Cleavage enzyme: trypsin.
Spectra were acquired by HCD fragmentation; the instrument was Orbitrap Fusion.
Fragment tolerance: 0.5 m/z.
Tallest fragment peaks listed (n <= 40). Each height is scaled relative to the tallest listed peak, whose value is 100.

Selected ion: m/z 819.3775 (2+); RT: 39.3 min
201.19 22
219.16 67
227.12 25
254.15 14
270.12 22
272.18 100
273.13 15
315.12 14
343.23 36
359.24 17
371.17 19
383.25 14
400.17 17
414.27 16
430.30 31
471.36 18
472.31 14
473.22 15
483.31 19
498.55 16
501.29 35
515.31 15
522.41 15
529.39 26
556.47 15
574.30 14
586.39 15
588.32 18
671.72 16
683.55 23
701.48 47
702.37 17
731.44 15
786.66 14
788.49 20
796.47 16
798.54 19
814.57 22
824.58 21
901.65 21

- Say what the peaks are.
  y2-H2O+ 201.19 | y2+ 219.16 | b3-H2O+ 254.15 | b3+ 272.18 | b4+ 343.23 | b5+ 471.36 | b6+ 586.39 | b7-H2O+ 683.55 | b7+ 701.48 | b7+ 13C 702.37 | b8-H2O+ 796.47 | b8+ 814.57 | y9+ 824.58 | b9+ 901.65

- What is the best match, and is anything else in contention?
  {"TAVAQDDISGDGTTSTV": "99%"}